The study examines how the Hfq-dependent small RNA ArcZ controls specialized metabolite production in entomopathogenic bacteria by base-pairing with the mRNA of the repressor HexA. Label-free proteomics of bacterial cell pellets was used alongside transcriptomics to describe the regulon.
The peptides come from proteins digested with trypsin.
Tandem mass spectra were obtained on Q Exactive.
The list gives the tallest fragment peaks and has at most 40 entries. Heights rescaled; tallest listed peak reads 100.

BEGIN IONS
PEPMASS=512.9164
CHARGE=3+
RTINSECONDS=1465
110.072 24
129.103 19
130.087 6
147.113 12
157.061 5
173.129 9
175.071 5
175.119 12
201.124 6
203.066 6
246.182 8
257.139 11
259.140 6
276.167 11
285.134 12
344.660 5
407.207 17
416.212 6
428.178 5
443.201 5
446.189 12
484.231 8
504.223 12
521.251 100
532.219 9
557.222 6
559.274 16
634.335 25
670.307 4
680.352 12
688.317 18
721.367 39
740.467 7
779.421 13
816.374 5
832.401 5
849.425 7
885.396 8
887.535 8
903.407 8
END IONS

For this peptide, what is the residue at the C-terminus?
Arginine (R).

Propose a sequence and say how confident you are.
SDKDLEQSINMTR, 99%

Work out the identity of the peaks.
internal SI-CO 173.129 | a2+ 175.071 | y1+ 175.119 | internal SI 201.124 | b2+ 203.066 | y2-NH3+ 259.140 | y2+ 276.167 | b6++ 344.660 | y3+ 407.207 | y7-H2O++ 416.212 | b4-H2O+ 428.178 | b8-H2O++ 443.201 | b4+ 446.189 | y4-NH3+ 504.223 | y4+ 521.251 | b5+ 559.274 | y5+ 634.335 | b6-H2O+ 670.307 | b6+ 688.317 | y6+ 721.367 | b7+ 816.374 | y7-NH3+ 832.401 | y7+ 849.425 | b8-H2O+ 885.396 | b8+ 903.407
Further peaks fit a co-eluting peptide: HFQAPVVVK (2+, m/z 512.80): y1+ 147.113 | y2+ 246.182 | b2+ 285.134 | b4+ 484.231 | b6+ 680.352 | y7+ 740.467 | b7+ 779.421 | y8+ 887.535